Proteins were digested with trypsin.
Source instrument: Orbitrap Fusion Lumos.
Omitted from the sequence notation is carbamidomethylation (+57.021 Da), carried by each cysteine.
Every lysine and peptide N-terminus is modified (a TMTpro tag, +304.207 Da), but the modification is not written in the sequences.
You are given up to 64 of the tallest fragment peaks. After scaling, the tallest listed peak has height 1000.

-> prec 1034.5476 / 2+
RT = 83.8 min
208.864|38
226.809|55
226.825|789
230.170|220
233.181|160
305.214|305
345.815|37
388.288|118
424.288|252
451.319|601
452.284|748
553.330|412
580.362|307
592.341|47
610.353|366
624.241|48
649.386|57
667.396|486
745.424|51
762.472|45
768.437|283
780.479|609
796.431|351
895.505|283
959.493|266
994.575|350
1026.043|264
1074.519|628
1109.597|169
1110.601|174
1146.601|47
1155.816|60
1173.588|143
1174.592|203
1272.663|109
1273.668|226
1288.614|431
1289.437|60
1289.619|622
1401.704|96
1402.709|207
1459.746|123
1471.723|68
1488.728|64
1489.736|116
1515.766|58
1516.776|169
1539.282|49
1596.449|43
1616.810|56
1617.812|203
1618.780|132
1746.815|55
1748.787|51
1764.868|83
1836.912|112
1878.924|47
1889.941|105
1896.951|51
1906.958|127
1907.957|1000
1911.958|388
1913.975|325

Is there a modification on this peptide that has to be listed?
No, nothing to report.

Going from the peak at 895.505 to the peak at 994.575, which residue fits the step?
A gap of 99.070 fits valine (V), residue mass 99.068.

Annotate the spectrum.
451.319: y1 +K | 580.362: y2 +E | 667.396: y3 +S | 780.479: y4 +L | 895.505: y5 +D | 994.575: y6 +V | 1109.597: y7 +D | 1272.663: y8 +Y | 1515.766: y10 +GW | 1616.810: y11 +T | 452.284: b1 +F | 553.330: b2 +T | 610.353: b3 +G | 796.431: b4 +W | 959.493: b5 +Y | 1074.519: b6 +D | 1173.588: b7 +V | 1288.614: b8 +D | 1401.704: b9 +L | 1488.728: b10 +S | 649.386: y3-H2O | 762.472: y4-H2O | 592.341: b3-H2O | 424.288: a1 | 768.437: a4 | 1026.043: prec-NH3++ | 305.214: intact tag | 1110.601: y7 isotope | 1174.592: b7 isotope | 1289.619: b8 isotope

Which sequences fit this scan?
#1 FTGWYDVDLSEK	near certain, 99%

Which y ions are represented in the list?
y1, y2, y3, y4, y5, y6, y7, y8, y10 and y11.

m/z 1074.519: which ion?
The ion b6 accounts for m/z 1074.519: the first 6 residues (FTGWYD), charge 1+.